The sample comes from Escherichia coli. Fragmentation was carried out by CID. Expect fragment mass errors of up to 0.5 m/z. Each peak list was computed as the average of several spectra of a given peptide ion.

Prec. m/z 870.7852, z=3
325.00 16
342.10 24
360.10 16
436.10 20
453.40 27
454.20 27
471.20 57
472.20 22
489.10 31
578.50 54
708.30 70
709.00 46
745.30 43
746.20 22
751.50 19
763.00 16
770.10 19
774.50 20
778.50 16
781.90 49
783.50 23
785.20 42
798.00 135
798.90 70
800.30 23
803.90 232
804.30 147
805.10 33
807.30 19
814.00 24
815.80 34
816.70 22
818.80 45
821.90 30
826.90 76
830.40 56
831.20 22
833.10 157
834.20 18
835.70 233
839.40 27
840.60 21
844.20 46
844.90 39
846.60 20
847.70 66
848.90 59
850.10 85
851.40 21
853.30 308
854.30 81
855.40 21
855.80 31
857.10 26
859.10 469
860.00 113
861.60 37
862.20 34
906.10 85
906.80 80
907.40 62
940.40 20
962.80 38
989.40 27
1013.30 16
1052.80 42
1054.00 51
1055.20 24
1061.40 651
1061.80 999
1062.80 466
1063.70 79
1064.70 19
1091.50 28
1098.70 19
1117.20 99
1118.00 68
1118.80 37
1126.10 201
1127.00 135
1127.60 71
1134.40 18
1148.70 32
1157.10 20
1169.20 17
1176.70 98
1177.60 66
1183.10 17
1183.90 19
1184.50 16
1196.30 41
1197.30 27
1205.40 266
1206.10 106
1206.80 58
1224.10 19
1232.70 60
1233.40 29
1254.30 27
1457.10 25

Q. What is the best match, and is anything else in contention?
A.
1. NSGTEPTIIHYLETPPTRDELVK	99%

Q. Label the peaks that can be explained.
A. b5 at 489.10; y21-H2O^3 at 798.00; b8 at 800.30; y21^3 at 803.90; y22^3 at 833.10; y15^2 at 906.10; y18^2 at 1061.80; y19-H2O^2 at 1117.20; y19^2 at 1126.10; y20^2 at 1176.70; y21^2 at 1205.40; b22^2 at 1232.70

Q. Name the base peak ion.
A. Peak at m/z 1061.80, assigned y18^2: the last 18 residues (PTIIHYLETPPTRDELVK), charge 2+.

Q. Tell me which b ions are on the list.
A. b5, b8 and b22.

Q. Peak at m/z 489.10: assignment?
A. For m/z 489.10, the assignment is b5: the first 5 residues (NSGTE), charge 1+.